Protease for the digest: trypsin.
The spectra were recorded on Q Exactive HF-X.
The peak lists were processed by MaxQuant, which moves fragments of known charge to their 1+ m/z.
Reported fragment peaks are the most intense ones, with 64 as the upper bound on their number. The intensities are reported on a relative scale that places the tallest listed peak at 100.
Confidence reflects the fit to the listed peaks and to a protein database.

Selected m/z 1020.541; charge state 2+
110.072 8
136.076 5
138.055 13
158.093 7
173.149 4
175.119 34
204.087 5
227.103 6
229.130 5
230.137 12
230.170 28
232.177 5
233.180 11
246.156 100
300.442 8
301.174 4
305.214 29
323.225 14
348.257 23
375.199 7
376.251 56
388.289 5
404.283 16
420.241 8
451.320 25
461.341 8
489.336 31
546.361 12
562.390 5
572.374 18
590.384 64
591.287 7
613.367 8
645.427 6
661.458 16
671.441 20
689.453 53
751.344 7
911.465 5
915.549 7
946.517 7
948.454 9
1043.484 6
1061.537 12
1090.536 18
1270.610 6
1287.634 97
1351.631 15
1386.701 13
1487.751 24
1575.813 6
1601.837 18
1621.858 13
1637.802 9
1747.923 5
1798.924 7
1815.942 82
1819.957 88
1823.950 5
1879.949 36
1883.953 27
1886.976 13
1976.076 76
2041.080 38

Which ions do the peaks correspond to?
y1-NH3 = 158.093; y1 = 175.119; y2-NH3 = 229.130; y2 = 246.156; tag ion = 305.214; a1 = 348.257; b1 = 376.251; a2 = 461.341; b2 = 489.336; a3 = 562.390; b3-H2O = 572.374; b3 = 590.384; y5-CH4SO = 591.287; a4 = 661.458; b4-H2O = 671.441; b4 = 689.453; b6 = 915.549; y8-CH4SO = 948.454; y9-CH4SO = 1061.537; y11-CH4SO = 1287.634; y11 = 1351.631; y12-CH4SO = 1386.701; y13-CH4SO = 1487.751

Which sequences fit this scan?
(tmtpro)-ALTVPELTQQM(ox)FDAR [firm, 99%]

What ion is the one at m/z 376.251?
The peak at m/z 376.251 is assigned to b1, which represents the first residue (A), charge 1+.